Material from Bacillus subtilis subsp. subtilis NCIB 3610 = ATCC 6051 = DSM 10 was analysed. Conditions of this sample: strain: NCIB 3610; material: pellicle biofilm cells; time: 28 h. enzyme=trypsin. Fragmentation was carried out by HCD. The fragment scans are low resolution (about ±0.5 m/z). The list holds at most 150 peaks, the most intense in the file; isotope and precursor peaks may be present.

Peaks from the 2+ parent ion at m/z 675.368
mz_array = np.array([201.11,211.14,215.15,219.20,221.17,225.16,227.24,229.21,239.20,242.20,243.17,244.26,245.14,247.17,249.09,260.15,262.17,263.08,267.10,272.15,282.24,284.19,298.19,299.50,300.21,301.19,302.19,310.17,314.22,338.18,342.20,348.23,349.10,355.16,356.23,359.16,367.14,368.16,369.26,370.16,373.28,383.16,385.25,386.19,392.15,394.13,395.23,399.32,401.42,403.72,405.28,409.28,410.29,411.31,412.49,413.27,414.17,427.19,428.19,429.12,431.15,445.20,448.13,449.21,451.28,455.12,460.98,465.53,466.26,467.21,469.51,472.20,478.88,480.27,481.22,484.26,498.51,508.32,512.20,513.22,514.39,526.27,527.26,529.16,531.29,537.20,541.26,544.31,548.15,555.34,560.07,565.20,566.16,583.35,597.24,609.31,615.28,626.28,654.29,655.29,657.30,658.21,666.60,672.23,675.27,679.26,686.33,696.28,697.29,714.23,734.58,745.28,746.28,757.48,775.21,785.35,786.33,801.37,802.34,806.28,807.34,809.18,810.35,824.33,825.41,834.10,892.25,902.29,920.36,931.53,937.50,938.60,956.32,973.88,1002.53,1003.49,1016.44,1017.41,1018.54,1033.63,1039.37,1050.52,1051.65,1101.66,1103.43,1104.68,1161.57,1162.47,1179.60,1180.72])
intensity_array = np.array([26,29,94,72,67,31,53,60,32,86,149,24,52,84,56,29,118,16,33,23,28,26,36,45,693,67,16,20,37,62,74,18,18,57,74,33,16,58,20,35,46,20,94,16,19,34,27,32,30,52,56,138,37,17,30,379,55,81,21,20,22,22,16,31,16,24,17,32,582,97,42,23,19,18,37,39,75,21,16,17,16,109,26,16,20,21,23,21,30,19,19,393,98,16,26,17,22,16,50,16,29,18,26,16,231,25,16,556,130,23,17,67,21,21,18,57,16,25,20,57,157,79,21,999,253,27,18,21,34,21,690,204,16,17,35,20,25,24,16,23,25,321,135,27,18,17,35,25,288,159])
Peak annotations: y2 +SR = 262.17, y3 +F = 409.28, y4 +G = 466.26, y5 +V = 565.20, y6 +M = 696.28, y7 +Q = 824.33, y8 +L = 937.50, y9 +L = 1050.52, y10 +E = 1179.60, b3 +AVE = 300.21, b4 +L = 413.27, b5 +L = 526.27, b6 +Q = 654.29, b7 +M = 785.35, y2-NH3 = 245.14, y4-NH3 = 449.21, y7-NH3 = 807.34, y10-H2O = 1161.57, b3-H2O = 282.24, b5-H2O = 508.32, a3 = 272.15, a4 = 385.25, y3+i = 410.29, b4+i = 414.17, y4+i = 467.21, b5+i = 527.26, y5+i = 566.16, b6+i = 655.29, y6+i = 697.29, b7+i = 786.33, y7+i = 825.41, y8+i = 938.60, y9+i = 1051.65, y10-H2O+i = 1162.47, y10+i = 1180.72
Proposed sequence: AVELLQMVGFSR, probability 0.99
PTMs: none | Backbone bonds with an ion: 9 of 11 | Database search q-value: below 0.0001 | Order not fixed by the main ion series: A1-V2, S11-R12